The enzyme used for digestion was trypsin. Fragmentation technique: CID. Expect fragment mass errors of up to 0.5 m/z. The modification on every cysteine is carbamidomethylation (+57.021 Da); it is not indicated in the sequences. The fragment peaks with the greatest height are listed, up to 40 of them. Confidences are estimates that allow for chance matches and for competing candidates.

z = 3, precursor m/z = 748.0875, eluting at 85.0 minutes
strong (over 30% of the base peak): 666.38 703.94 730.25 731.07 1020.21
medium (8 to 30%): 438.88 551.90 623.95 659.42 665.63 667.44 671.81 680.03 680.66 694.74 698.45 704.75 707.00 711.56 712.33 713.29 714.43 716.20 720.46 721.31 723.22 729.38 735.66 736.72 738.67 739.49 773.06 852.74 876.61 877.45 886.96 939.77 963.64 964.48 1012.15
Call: AVDAIDLNLASGPEPLPLPALR
Probability: 90%
PTMs: none; Mass error: +1.7 ppm; Matched intensity: 25%; Bond coverage: 8 of 21; Measured neutral mass: 2241.241 Da
Annotated peaks: y(8)++ = 438.88 | y(10)++ = 551.90 | y(12)++ = 623.95 | y(13)++ = 659.42 | y(6) = 666.38 | y(6) isotope = 667.44 | b(7) = 698.45 | y(14)++ = 716.20 | y(15)++ = 773.06 | y(8) = 876.61 | y(17)++ = 886.96